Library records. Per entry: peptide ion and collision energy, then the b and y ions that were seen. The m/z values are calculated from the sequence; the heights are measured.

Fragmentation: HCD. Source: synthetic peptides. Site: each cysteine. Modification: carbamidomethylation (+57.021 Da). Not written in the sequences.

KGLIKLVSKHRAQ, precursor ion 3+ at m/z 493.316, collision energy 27
147.076 (int. 220) y1
186.124 (int. 20) b2
256.140 (int. 150) y4++
299.208 (int. 20) b3
320.188 (int. 40) y5++
327.239 (int. 20) b6++
363.704 (int. 100) y6++
374.215 (int. 60) y3
376.773 (int. 30) b7++
412.292 (int. 60) b4
413.238 (int. 70) y7++
469.780 (int. 60) y8++
484.337 (int. 170) b9++
511.274 (int. 400) y4
533.828 (int. 140) y9++
540.387 (int. 40) b5
590.370 (int. 130) y10++
639.369 (int. 60) y5
646.912 (int. 130) y11++
653.471 (int. 30) b6
666.435 (int. 40) b12++
675.422 (int. 999) y12++
726.401 (int. 200) y6
752.539 (int. 40) b7
825.469 (int. 60) y7
839.571 (int. 40) b8
938.553 (int. 40) y8
967.666 (int. 20) b9

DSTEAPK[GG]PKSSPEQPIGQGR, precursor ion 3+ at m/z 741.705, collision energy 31
203.066 (int. 40) b2
232.140 (int. 10) y2
304.114 (int. 30) b3
314.182 (int. 90) y6++
417.220 (int. 90) y4
433.157 (int. 90) b4
491.259 (int. 70) y9++
504.194 (int. 80) b5
530.305 (int. 40) y5
534.775 (int. 10) y10++
627.357 (int. 410) y6
642.339 (int. 30) y12++
690.865 (int. 180) y13++
755.416 (int. 80) y7
811.934 (int. 80) y14++
843.384 (int. 20) b7
860.460 (int. 999) y15++
884.458 (int. 30) y8
895.979 (int. 370) y16++
960.500 (int. 160) y17++
981.511 (int. 90) y9
1011.024 (int. 70) y18++
1068.532 (int. 30) b9
1155.564 (int. 40) b10
1242.596 (int. 10) b11
1380.723 (int. 130) y13

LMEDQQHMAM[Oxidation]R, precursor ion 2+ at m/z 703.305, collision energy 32
175.119 (int. 444) y1
245.132 (int. 866) b2
322.154 (int. 111) y2
374.174 (int. 155) b3
393.191 (int. 555) y3
489.201 (int. 200) b4
516.721 (int. 244) y8++
524.232 (int. 599) y4
581.242 (int. 821) y9++
646.763 (int. 999) y10++
661.291 (int. 888) y5
789.349 (int. 466) y6
882.377 (int. 289) b7
917.408 (int. 400) y7
1013.418 (int. 244) b8
1032.435 (int. 355) y8
1161.478 (int. 511) y9

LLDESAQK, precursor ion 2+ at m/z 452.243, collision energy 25
147.113 (int. 20) y1
227.175 (int. 260) b2
275.171 (int. 20) y2
342.202 (int. 40) b3
346.208 (int. 20) y3
395.701 (int. 30) y7++
433.241 (int. 60) y4
562.283 (int. 80) y5
677.310 (int. 999) y6
790.394 (int. 230) y7

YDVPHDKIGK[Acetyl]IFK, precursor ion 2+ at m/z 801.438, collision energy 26
147.113 (int. 30) y1
279.098 (int. 120) b2
294.181 (int. 120) y2
378.166 (int. 20) b3
407.265 (int. 30) y3
564.332 (int. 180) y9++
598.309 (int. 20) b10++
612.278 (int. 20) b5
612.859 (int. 999) y10++
634.392 (int. 70) y5
654.851 (int. 20) b11++
662.393 (int. 589) y11++
719.906 (int. 30) y12++
727.305 (int. 30) b6
728.385 (int. 60) b12++
747.476 (int. 30) y6
855.400 (int. 30) b7
875.571 (int. 80) y7
968.484 (int. 30) b8
990.598 (int. 110) y8
1127.657 (int. 80) y9
1195.611 (int. 20) b10
1224.710 (int. 150) y10
1308.695 (int. 70) b11

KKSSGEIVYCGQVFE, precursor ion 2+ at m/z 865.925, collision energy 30
148.060 (int. 130) y1
257.197 (int. 110) b2
295.129 (int. 909) y2
344.229 (int. 30) b3
394.197 (int. 90) y3
431.261 (int. 30) b4
488.283 (int. 20) b5
496.774 (int. 40) b9++
522.256 (int. 20) y4
576.790 (int. 130) b10++
579.277 (int. 50) y5
605.300 (int. 100) b11++
617.325 (int. 200) b6
669.330 (int. 999) b12++
718.864 (int. 679) b13++
730.409 (int. 380) b7
739.308 (int. 90) y6
792.398 (int. 280) b14++
829.478 (int. 719) b8
902.371 (int. 110) y7
992.541 (int. 400) b9
1001.440 (int. 30) y8
1152.572 (int. 140) b10
1209.593 (int. 130) b11
1337.652 (int. 250) b12
1436.720 (int. 150) b13

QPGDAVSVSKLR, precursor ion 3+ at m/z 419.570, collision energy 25
175.119 (int. 50) y1
252.169 (int. 110) y4++
288.203 (int. 70) y2
301.703 (int. 70) y5++
345.219 (int. 450) y6++
394.753 (int. 290) y7++
416.298 (int. 90) y3
430.272 (int. 460) y8++
487.785 (int. 100) y9++
503.330 (int. 559) y4
516.296 (int. 999) y10++
564.822 (int. 60) y11++
602.398 (int. 190) y5
689.430 (int. 589) y6
788.499 (int. 50) y7
859.536 (int. 10) y8

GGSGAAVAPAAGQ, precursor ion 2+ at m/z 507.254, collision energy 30
147.076 (int. 999) y1
202.082 (int. 44) b3
204.098 (int. 411) y2
259.104 (int. 29) b4
275.135 (int. 191) y3
330.141 (int. 147) b5
346.172 (int. 44) y4
401.178 (int. 250) b6
443.225 (int. 940) y5
500.246 (int. 132) b7
514.262 (int. 881) y6
571.283 (int. 132) b8
613.330 (int. 118) y7
739.373 (int. 118) b10
810.410 (int. 59) b11

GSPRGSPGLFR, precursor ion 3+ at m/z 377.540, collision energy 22
145.061 (int. 90) b2
175.119 (int. 10) y1
218.139 (int. 20) y3++
271.638 (int. 20) b6++
295.176 (int. 200) y5++
320.164 (int. 30) b7++
322.187 (int. 100) y2
348.675 (int. 30) b8++
398.215 (int. 30) b4
435.271 (int. 60) y3
492.293 (int. 160) y4
493.780 (int. 999) y9++
542.268 (int. 120) b6
589.346 (int. 80) y5
696.342 (int. 30) b8

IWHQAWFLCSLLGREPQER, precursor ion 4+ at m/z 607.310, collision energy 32
175.119 (int. 100) y1
411.706 (int. 40) b6++
436.223 (int. 150) y7++
437.230 (int. 70) b3
448.894 (int. 40) y11+++
485.240 (int. 50) b7++
492.765 (int. 220) y8++
529.273 (int. 70) y4
549.307 (int. 170) y9++
565.288 (int. 40) b4
592.823 (int. 569) y10++
636.325 (int. 110) b5
658.315 (int. 20) y5
672.838 (int. 999) y11++
729.380 (int. 430) y12++
802.914 (int. 180) y13++
822.405 (int. 130) b6
895.954 (int. 30) y14++
969.473 (int. 140) b7
995.502 (int. 10) y16++
1082.557 (int. 30) b8